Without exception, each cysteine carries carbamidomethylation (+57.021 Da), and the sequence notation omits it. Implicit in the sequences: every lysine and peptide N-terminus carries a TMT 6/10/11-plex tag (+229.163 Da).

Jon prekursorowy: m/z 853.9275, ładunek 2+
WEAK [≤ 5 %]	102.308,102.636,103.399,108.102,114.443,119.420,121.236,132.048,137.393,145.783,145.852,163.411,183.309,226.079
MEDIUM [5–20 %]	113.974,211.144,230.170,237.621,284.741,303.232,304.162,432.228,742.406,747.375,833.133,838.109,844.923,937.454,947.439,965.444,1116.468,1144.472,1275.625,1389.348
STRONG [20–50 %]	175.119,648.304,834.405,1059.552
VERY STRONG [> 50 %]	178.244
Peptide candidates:
#1 SDTDVSMPLVEER (99%)
Elemental formula: C68[13C]4H120N17[15N]O27S; Precursor mass error: +0.5 ppm; Taxon: Homo sapiens; Order not shown by the fragments: S1-D2, T3-D4, P8-E11
Peaks accounted for:
- b4, 648.304
- y1, 175.119
- b6, 834.405
- y9, 1059.552
- cleaved tag, 230.170
- b2, 432.228
- b7, 965.444
- y11, 1275.625
- y2, 304.162
- internal-PL, 211.144
- b5, 747.375
- y6, 742.406
- prec-H2O++, 844.923
- b7-H2O, 947.439
- a7, 937.454

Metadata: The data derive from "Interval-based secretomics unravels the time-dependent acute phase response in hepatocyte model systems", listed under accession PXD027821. Sample organism: Homo sapiens. Secretomes dried, processed by SP3, digested with trypsin/LysC, TMT-labelled, pooled, high-pH reversed-phase fractionated into 8 fractions; nanoLC C18 50 cm, DDA on Q Exactive Plus or Orbitrap Fusion Lumos. The sample: material: secretome (cell culture supernatant). The digest was prepared with trypsin.